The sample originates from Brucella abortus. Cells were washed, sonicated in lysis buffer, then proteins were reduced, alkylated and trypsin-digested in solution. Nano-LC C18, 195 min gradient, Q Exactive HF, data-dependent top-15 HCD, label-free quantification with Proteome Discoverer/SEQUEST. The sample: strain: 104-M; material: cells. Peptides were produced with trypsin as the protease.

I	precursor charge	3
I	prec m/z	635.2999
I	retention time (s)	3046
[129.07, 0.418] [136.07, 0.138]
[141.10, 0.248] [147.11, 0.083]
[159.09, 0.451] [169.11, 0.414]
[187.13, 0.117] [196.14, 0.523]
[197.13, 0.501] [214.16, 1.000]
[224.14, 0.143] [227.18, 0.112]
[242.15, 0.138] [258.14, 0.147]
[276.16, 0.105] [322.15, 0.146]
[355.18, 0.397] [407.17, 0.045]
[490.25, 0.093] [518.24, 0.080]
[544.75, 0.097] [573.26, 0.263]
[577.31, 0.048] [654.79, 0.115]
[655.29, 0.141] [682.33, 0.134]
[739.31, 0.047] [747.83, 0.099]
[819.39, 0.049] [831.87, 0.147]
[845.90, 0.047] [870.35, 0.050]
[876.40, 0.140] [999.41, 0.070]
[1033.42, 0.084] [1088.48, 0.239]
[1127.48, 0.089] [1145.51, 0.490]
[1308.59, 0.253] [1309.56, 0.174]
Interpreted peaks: 147.11 is y1 +K; 276.16 is y2 +E; 682.33 is y5 +C[+57.0215]FV; 819.39 is y6 +H; 876.40 is y7 +G; 1088.48 is y9 +PD; 544.75 is y9²⁺; 1145.51 is y10 +G; 573.26 is y10²⁺; 654.79 is y11²⁺ +Y; 747.83 is y12²⁺ +W; 831.87 is y14²⁺ +PA; 242.15 is b2 +QI; 1127.48 is y10-H2O; 739.31 is y12-NH3²⁺; 224.14 is b2-H2O; 214.16 is a2; 355.18 is int(PAW); 407.17 is int(WYG); 518.24 is int(PAWY); 159.09 is imm. W; 655.29 is y11²⁺+i
Sequences that fit:
  QIPAWYGPDGHC[+57.0215]FVEK 99%
Modifications: carbamidomethylation on C12
Mass error: +2.9 ppm
Bonds covered: 10 of 15
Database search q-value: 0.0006
Protein's organism: Brucella abortus
Measured neutral mass: 1902.878 Da
Peptide ends: one end was not made by the enzyme